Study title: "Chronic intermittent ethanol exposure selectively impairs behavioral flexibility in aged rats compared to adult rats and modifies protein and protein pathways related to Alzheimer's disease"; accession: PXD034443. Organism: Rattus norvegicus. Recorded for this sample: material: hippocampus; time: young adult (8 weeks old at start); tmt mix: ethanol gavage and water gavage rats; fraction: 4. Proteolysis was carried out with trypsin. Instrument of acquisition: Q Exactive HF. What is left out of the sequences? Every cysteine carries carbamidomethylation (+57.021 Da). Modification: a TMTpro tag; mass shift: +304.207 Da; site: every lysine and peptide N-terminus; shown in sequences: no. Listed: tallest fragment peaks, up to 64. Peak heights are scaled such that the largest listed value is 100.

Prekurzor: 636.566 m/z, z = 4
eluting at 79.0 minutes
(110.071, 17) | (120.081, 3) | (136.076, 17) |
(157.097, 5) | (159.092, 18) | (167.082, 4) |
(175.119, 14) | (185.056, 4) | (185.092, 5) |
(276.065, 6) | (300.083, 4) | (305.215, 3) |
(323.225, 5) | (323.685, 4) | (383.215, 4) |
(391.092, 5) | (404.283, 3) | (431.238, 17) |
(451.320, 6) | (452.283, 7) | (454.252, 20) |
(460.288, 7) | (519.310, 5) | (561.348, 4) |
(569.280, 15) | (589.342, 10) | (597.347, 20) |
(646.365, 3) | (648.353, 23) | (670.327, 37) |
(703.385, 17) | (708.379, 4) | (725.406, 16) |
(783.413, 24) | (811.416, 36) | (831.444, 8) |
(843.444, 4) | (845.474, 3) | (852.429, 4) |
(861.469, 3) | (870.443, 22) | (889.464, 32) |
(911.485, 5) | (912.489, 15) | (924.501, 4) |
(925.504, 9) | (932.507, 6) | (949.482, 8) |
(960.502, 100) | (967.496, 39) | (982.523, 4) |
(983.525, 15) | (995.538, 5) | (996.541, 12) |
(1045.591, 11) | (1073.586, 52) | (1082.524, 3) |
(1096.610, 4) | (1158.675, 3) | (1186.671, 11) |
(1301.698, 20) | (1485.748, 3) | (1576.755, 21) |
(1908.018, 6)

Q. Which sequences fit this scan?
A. FHGGWALIDCDPSLTDAAHR
Assignment confidence: 99%
Lower-ranked matches: -

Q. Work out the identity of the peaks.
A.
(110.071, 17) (immonium H) | (120.081, 3) (immonium F) | (136.076, 17) (?) |
(157.097, 5) (int(PS-CO)) | (159.092, 18) (immonium W) | (167.082, 4) (int(PS-H2O)) |
(175.119, 14) (y1) | (185.056, 4) (?) | (185.092, 5) (int(PS)) |
(276.065, 6) (int(DC)) | (300.083, 4) (?) | (305.215, 3) (intact tag) |
(323.225, 5) (?) | (323.685, 4) (b3++) | (383.215, 4) (y3) |
(391.092, 5) (int(DCD)) | (404.283, 3) (?) | (431.238, 17) (?) |
(451.320, 6) (?) | (452.283, 7) (b1) | (454.252, 20) (y4) |
(460.288, 7) (?) | (519.310, 5) (?) | (561.348, 4) (a2) |
(569.280, 15) (y5) | (589.342, 10) (b2) | (597.347, 20) (?) |
(646.365, 3) (b3) | (648.353, 23) (?) | (670.327, 37) (y6) |
(703.385, 17) (b4) | (708.379, 4) (?) | (725.406, 16) (?) |
(783.413, 24) (y7) | (811.416, 36) (?) | (831.444, 8) (?) |
(843.444, 4) (?) | (845.474, 3) (?) | (852.429, 4) (y8-H2O) |
(861.469, 3) (a5) | (870.443, 22) (y8) | (889.464, 32) (b5) |
(911.485, 5) (?) | (912.489, 15) (?) | (924.501, 4) (?) |
(925.504, 9) (?) | (932.507, 6) (a6) | (949.482, 8) (y9-H2O) |
(960.502, 100) (b6) | (967.496, 39) (y9) | (982.523, 4) (?) |
(983.525, 15) (?) | (995.538, 5) (?) | (996.541, 12) (?) |
(1045.591, 11) (a7) | (1073.586, 52) (b7) | (1082.524, 3) (y10) |
(1096.610, 4) (?) | (1158.675, 3) (a8) | (1186.671, 11) (b8) |
(1301.698, 20) (b9) | (1485.748, 3) (?) | (1576.755, 21) (b11) |
(1908.018, 6) (?)
Likely co-fragmented peptide: VDEYLAWQHTALR/3 at m/z 636.01, with y4 460.288, b2 519.310, y5 597.347, b3 648.353, y6 725.406, b4 811.416, y7 911.485, b5 924.501, y8 982.523, b6 995.538